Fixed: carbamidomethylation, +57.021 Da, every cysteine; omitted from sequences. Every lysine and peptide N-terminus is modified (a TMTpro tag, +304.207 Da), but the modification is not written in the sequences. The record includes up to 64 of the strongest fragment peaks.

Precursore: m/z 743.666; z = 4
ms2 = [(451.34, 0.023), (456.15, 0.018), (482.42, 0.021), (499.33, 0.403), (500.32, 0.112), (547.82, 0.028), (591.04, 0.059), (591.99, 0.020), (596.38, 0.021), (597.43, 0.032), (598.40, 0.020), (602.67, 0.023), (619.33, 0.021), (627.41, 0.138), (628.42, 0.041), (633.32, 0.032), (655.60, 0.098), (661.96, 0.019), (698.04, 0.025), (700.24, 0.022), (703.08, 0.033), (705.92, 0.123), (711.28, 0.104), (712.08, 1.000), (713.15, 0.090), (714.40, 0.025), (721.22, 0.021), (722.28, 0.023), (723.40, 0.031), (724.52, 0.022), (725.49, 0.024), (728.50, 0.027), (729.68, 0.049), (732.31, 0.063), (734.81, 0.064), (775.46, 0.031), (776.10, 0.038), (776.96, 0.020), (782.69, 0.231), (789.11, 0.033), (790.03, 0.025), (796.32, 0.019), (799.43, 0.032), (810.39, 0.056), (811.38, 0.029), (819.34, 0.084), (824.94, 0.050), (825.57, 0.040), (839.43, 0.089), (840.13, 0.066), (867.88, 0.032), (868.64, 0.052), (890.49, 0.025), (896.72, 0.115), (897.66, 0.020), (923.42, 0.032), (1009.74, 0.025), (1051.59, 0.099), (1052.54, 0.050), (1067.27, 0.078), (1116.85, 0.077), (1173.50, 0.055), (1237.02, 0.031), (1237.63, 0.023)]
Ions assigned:
y4 499.33
y4 iso1 500.32
y11^2 619.33
y5 627.41
y5 iso1 628.42
b6^2 655.60
b7^2 712.08
y15^2 775.46
y7 839.43
b12^2 896.72
b14^2 1009.74
b15^2 1067.27
y11 1237.63
Ranked matches:
1. VKEESQLPGTGGPEDVLQPVQR (99%)
Modified residues: only the fixed ones | Elemental formula: C117[13C]14H217N31[15N]4O42 | Theoretical neutral mass: 2970.6271 Da | Share of listed intensity explained: 49% | Bond coverage: 8 of 21 | Taxon: Homo sapiens | Residues whose order the peaks leave open: V1-Q6, P8-G11, P13-E14, V16-L17, P19-R22

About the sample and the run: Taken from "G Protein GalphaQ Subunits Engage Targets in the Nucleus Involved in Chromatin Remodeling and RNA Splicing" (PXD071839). Species: Homo sapiens. Biotin labeling (500 µM, 1 h), streptavidin pulldown, on-bead trypsin digestion, TMT10plex labeling, high-pH reversed-phase fractionation into 8 fractions; nano-LC C18 on Orbitrap Fusion with multinotch SPS-MS3; Proteome Discoverer 2.4. Digestion: trypsin. Tandem mass spectra were obtained on Orbitrap Fusion by means of CID fragmentation. Fragment tolerance: 0.5 m/z.